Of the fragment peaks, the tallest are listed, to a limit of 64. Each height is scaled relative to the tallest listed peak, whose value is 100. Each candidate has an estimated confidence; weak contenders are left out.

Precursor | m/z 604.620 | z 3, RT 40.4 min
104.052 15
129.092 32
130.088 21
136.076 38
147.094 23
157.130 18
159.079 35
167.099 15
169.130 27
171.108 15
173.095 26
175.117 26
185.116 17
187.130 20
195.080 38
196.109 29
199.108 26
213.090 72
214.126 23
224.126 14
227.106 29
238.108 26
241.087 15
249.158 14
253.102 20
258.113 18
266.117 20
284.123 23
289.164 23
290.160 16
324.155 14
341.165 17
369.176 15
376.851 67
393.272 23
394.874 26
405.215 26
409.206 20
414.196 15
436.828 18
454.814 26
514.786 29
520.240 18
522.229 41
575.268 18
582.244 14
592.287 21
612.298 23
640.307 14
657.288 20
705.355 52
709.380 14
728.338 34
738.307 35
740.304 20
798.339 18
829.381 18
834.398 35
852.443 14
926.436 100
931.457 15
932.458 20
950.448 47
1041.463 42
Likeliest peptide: [Acetyl]-TSAEQIVDPTAHDSGNK (very likely)
Chemical formula: C74H118N22O31 | Share of listed intensity explained: 25% | Species: Corynebacterium glutamicum | Measured neutral mass: 1810.838 Da | Order not shown by the fragments: T1-V7, S14-K17
Labelled peaks:
- y9+, 926.436
- b2-H2O+, 213.090
- y10+, 1041.463
- internal-PTAHD, 522.229
- y7+, 728.338
- y4+, 405.215
- b3-H2O+, 284.123
- y1-NH3+, 130.088
- y6+, 657.288
- y5+, 520.240
- y8+, 829.381

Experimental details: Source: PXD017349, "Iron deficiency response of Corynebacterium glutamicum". Sample species: Corynebacterium glutamicum ATCC 13032. Conditions of this sample: strain: ATCC 13032; genotype: wild type; material: cells; medium: glucose minimal medium; time: late exponential phase; treatment: regular iron; dose: 36 µM iron. The protein sample was treated with trypsin for digestion. The experiment used TripleTOF 6600 as its mass spectrometer.